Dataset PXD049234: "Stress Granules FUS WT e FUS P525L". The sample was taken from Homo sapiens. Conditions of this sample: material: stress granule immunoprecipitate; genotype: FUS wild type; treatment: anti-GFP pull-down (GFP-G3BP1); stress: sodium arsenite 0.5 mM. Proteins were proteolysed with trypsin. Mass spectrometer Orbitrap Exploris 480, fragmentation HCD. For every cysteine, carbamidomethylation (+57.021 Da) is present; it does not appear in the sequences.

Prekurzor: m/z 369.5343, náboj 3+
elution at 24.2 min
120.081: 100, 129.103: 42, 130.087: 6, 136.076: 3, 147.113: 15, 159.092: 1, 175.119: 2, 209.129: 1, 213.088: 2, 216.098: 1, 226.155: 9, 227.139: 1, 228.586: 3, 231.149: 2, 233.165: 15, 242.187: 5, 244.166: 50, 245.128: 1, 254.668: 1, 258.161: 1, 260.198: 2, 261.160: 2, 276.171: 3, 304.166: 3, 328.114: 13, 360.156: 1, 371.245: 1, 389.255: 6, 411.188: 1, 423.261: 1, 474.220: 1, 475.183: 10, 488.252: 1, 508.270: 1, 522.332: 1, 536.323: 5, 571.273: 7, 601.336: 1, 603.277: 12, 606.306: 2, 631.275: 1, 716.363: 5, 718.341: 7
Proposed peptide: FLKFPDDPK
Assignment confidence: near certain, 99%
Chemical formula: C54H79N11O14 | Calculated mass: 1105.5808 Da | Mass error: +0.2 ppm | Share of listed intensity explained: 86% | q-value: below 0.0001 | From protein: Citron Rho-interacting kinase (CIT, O14578) | Protein's organism: Homo sapiens | Residues whose order the peaks leave open: F1-L2
Fragment ions: 120.081 = imm. F, 129.103 = y1-H2O, 130.087 = y1-NH3, 147.113 = y1, 213.088 = int(PD), 226.155 = y2-H2O, 227.139 = y2-NH3, 233.165 = a2, 242.187 = int(LK), 244.166 = y2, 245.128 = int(FP), 261.160 = b2, 276.171 = int(KF), 328.114 = int(PDD), 360.156 = int(FPD), 371.245 = b3-H2O, 389.255 = b3, 474.220 = y4, 475.183 = int(FPDD), 488.252 = int(KFPD), 536.323 = b4, 571.273 = y5, 718.341 = y6